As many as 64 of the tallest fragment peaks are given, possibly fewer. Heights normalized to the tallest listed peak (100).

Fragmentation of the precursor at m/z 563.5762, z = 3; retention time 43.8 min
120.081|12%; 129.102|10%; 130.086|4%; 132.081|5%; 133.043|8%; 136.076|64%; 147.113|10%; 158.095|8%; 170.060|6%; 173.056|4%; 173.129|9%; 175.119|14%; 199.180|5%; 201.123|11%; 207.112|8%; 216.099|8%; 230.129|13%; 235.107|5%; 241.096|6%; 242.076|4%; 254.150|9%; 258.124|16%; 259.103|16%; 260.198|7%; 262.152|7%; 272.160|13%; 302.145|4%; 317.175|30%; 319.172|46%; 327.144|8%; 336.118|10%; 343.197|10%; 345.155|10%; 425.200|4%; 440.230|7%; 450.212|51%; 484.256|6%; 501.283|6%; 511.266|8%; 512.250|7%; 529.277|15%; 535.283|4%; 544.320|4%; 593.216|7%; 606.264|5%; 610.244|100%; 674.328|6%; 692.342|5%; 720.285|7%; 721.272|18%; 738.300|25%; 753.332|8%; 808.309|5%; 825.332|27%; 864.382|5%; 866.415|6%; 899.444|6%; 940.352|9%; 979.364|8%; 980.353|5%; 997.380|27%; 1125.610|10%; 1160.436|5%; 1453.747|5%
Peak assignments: 133.043 imm(C(cam)) | 136.076 imm(Y) | 173.056 internal GD | 173.129 internal SL-CO | 175.119 y1 | 201.123 internal SL | 207.112 internal AY-CO | 216.099 internal SQ | 230.129 a2 | 235.107 internal AY | 254.150 internal ASL-H2O | 258.124 b2 | 262.152 y2 | 272.160 internal ASL | 302.145 y3-NH3 | 319.172 y3 | 327.144 b3-H2O | 336.118 internal YGD | 343.197 internal ASLA | 345.155 b3 | 440.230 b4-H2O | 450.212 y4 | 501.283 a5 | 511.266 b5-H2O | 529.277 b5 | 593.216 y5-NH3 | 610.244 y5 | 674.328 b6-H2O | 692.342 b6 | 720.285 y6-H2O | 721.272 y6-NH3 | 738.300 y6 | 808.309 y7-NH3 | 825.332 y7 | 864.382 b8 | 940.352 y8 | 979.364 y9-H2O | 980.353 y9-NH3 | 997.380 y9 | 1160.436 y10
Ranked matches:
1. WASLAYGDSQC[Carbamidomethyl]MGSR | 99%
PTMs: carbamidomethylation on C11
Formula: C70H105N21O24S2
Share of listed intensity explained: 77%
Organism: Sordaria macrospora
Order taken from the database: W1-A2, L4-A5

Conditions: Derived from Sordaria macrospora. Sample conditions: strain: R19027 (wild type); genotype: wild type; genome: PRJNA391581; material: mycelium; time: 7 days; medium: BMM liquid medium; method: trypsin digestion, pH 8. For digestion, trypsin was used.